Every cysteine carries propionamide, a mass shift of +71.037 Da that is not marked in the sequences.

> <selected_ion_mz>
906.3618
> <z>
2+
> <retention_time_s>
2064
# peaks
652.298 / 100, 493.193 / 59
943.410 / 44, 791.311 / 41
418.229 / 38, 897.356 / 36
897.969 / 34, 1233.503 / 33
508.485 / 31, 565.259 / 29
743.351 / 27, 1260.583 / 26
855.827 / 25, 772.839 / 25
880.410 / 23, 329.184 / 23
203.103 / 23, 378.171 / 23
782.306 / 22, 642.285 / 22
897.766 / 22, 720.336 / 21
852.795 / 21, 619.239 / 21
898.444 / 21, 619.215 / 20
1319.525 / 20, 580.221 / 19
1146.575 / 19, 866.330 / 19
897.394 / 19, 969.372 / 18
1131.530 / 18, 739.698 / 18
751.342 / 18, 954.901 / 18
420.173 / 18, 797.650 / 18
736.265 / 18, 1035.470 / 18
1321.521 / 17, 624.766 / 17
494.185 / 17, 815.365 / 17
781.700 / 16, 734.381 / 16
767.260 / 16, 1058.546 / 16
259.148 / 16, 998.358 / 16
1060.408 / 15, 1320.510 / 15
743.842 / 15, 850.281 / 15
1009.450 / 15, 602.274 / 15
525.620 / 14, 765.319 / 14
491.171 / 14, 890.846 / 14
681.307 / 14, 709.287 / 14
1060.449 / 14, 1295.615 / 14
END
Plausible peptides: {"TEFDSCDQYSM(ox)AAEK": "very strong"}
Chemical formula: C74H110N18O31S2 | Intensity explained: 39% | Bond coverage: 10 of 14 | Order not fixed by the main ion series: C6-D7, A12-K15
Annotated peaks:
- a(2), 203.10
- y(3)-H2O, 329.18
- b(3), 378.17
- y(4), 418.23
- b(4), 493.19
- internal-DQYS, 494.19
- y(5), 565.26
- b(5), 580.22
- y(6), 652.30
- b(6)-H2O, 736.27
- y(13)-H2O 2+, 782.31
- y(13) 2+, 791.31
- y(7), 815.37
- y(14) 2+, 855.83
- precursor-H2O 2+, 897.36
- y(8), 943.41
- y(11), 1319.53

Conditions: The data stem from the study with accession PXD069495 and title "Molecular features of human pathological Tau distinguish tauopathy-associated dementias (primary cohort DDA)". The specimen is from Homo sapiens. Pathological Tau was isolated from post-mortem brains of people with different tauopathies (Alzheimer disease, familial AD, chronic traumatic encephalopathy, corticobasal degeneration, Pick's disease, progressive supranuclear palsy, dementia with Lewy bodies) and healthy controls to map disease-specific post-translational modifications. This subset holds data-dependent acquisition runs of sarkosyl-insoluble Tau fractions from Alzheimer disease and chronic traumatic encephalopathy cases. Cortex homogenised, sarkosyl-insoluble fraction isolated by ultracentrifugation, FASP trypsin digestion with acrylamide alkylation, C18 desalting; nanoElute C18 90 min gradient on timsTOF Pro in DDA-PASEF mode. Sample details: material: cerebral cortex; clinical group: chronic traumatic encephalopathy; extract: sarkosyl-insoluble fraction. Digested with trypsin. MS/MS acquired on timsTOF Pro.